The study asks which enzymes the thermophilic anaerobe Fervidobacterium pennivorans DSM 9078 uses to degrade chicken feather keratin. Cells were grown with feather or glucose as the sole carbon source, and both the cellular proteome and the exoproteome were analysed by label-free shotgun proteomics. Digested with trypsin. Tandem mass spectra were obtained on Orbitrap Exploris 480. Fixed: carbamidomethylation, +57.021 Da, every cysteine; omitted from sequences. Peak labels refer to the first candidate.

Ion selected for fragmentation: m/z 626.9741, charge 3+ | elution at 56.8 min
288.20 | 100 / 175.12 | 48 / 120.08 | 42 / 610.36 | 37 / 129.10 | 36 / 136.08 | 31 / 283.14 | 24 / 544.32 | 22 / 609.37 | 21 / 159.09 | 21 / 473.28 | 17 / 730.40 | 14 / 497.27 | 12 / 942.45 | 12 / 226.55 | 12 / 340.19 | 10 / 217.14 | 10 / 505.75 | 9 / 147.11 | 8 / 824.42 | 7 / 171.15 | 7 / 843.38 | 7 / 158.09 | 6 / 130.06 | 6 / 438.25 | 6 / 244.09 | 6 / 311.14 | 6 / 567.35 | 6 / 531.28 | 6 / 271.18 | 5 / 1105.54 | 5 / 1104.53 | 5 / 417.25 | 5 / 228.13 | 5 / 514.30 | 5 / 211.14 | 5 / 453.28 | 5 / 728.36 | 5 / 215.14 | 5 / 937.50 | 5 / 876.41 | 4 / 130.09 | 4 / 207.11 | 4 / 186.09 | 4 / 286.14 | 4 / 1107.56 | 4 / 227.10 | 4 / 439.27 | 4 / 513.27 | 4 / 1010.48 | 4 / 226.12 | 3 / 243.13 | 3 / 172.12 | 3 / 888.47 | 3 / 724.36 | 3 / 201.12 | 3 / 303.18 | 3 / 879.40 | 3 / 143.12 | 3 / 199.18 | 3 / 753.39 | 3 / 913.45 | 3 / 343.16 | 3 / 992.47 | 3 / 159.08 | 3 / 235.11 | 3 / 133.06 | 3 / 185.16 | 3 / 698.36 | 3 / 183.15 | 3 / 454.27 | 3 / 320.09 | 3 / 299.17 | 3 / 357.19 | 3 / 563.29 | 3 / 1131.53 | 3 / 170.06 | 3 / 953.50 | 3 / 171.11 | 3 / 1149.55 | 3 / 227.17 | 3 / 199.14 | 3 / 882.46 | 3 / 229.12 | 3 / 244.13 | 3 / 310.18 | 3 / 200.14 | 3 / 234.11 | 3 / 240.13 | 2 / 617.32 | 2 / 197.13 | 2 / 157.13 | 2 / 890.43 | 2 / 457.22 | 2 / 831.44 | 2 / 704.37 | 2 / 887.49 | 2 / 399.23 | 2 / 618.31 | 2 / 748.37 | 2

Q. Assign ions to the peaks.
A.
175.12 y1
303.18 y2
473.28 y4
544.32 y5
730.40 y6
831.44 y7
888.47 y8
228.13 b3
876.41 b9
158.09 y1-NH3
399.23 y3-NH3
357.19 y6-NH3++
200.14 a3
299.17 int. GIQ
343.16 int. GLGD
120.08 immonium F
159.09 immonium W

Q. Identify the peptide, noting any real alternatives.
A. GGLGDKSFNDGTWAGIQR, 0.99

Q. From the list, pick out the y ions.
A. y1, y2, y4, y5, y6, y7 and y8.

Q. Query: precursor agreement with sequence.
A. The error is -0.8 ppm, given a calculated m/z of 626.9746.

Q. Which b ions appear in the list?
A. b3 and b9.